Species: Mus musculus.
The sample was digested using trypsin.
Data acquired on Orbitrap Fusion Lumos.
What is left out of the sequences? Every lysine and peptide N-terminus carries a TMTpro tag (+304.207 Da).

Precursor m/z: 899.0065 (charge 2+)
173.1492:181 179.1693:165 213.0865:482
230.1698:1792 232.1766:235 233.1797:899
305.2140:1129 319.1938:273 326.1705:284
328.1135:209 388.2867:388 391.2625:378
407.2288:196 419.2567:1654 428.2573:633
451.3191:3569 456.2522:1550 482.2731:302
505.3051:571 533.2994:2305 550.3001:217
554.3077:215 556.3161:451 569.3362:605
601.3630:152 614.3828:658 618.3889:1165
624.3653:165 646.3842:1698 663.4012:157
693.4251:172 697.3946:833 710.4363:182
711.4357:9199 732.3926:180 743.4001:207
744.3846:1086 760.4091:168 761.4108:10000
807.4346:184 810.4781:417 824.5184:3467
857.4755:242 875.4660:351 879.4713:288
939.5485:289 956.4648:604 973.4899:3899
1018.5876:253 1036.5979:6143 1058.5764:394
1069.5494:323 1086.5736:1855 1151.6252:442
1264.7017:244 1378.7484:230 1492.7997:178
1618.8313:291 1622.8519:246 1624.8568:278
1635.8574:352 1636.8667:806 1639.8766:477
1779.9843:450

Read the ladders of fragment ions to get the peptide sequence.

Precursor neutral mass is 1795.998 Da (m/z 899.0065, charge state 2+).

y ions: C-terminus first, starting mass water plus a proton (19.018):
y1 451.3191: +432.3013 = K(+304.21)
y2 614.3828: +163.0637 = Y
y3 711.4357: +97.0529 = P
y4 824.5184: +113.0827 = L/I
y5 939.5485: +115.0301 = D
y6 1036.5979: +97.0494 = P
y7 1151.6252: +115.0273 = D
y8 1264.7017: +113.0765 = L/I
y9 1378.7484: +114.0467 = N
Delta mass, final y ion to intact peptide (MH+): 418.26 = N with the terminal +304.21

Here is the b series, read from the N-terminus and starting from a proton (1.007):
b1 419.2567: +418.2494 = N with the terminal +304.21
b2 533.2994: +114.0427 = N
b3 646.3842: +113.0848 = L/I
b4 761.4108: +115.0266 = D
b6 973.4899: +212.0791 = maybe D + P; order not shown
b7 1086.5736: +113.0837 = L/I
The last b ion falls 692.42 short of MH+ minus water, which corresponds to a gap (residues unknown)

Match: NNLDPDLPYK, calculated mass 1795.997 Da. Telling L from I takes more than these masses.

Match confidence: near certain
Fragment ions:
- 761.4108: b(4)
- 711.4357: y(3)
- 1036.5979: y(6)
- 973.4899: b(6)
- 451.3191: y(1)
- 824.5184: y(4)
- 533.2994: b(2)
- 1086.5736: b(7)
- 646.3842: b(3)
- 419.2567: b(1)
- 618.3889: a(3)
- 305.2140: intact tag
- 744.3846: b(4)-NH3
- 614.3828: y(2)
- 956.4648: b(6)-NH3
- 505.3051: a(2)
- 213.0865: internal DP
- 1151.6252: y(7)
- 1058.5764: a(7)
- 391.2625: a(1)
- 1069.5494: b(7)-NH3
- 939.5485: y(5)
- 326.1705: internal LDP
- 1018.5876: y(6)-H2O
- 1264.7017: y(8)
- 1378.7484: y(9)
- 328.1135: internal DPD
- 743.4001: b(4)-H2O
- 693.4251: y(3)-H2O